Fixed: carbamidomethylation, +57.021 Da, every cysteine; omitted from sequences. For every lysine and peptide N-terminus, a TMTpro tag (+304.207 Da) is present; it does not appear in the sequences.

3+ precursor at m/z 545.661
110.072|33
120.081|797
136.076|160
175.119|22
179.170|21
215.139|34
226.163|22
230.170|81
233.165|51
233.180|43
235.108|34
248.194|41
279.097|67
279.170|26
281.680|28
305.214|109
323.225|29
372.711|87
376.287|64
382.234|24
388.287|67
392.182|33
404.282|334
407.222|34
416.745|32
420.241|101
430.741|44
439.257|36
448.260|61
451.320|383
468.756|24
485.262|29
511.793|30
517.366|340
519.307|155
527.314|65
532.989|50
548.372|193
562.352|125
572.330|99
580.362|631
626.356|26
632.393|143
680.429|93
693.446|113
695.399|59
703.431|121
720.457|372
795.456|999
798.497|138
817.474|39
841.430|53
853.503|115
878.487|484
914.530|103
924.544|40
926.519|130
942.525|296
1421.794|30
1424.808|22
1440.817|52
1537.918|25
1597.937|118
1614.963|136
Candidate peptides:
- VIYDFIEK [99%]
Calculated monoisotopic mass: 1633.9576 Da
Cleavages seen: 7 of 7
Measured neutral mass: 1633.961 Da
Order not shown by the fragments: none
Fragment annotation: 120.081 [immonium F], 136.076 [immonium Y], 226.163 [y(1)++], 279.097 [int(YD)], 281.680 [y(2)-H2O++], 305.214 [whole tag], 376.287 [a(1)], 392.182 [int(IYD)], 404.282 [b(1)], 451.320 [y(1)], 517.366 [b(2)], 562.352 [y(2)-H2O], 580.362 [y(2)], 680.429 [b(3)], 693.446 [y(3)], 795.456 [b(4)], 914.530 [a(5)], 942.525 [b(5)]

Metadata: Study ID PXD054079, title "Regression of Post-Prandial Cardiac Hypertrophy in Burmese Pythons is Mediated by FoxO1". The biological source of the sample is Python bivittatus. The sample: material: heart ventricle tissue; mixed: pooled feeding timepoints (TMT multiplex). enzyme=trypsin. The instrument used was Q Exactive HF-X. The peak lists were processed by MaxQuant, which moves fragments of known charge to their 1+ m/z.